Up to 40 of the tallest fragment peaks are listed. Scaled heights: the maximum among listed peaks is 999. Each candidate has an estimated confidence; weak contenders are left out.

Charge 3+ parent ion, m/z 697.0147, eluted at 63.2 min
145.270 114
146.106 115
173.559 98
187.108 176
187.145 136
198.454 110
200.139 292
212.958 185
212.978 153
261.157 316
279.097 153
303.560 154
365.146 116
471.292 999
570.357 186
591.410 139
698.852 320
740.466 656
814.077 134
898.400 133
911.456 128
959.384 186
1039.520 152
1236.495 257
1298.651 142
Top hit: YDVAGHSGDGYNIGLVPINK (probable, 90%)
Calculated monoisotopic mass: 2088.0276 Da
Protein match: von Willebrand factor A domain-containing protein 8 (VWA8, F1MIM5)
Residues: 1726-1745
Peak assignments: 261.157 [y2+] | 279.097 [b2+] | 471.292 [y4+] | 570.357 [y5+] | 740.466 [y7+] | 959.384 [b10+] | 1236.495 [b12+]

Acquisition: The origin of the sample is Bos taurus. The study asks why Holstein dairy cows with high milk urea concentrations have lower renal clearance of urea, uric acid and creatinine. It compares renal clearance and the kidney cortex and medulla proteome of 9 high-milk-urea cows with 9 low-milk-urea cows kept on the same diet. Conditions of this sample: strain: German Holstein; material: kidney cortex and medulla; medium: total mixed ration, 15% crude protein. Digestion was done with trypsin. Mass spectrometer used: Q Exactive HF.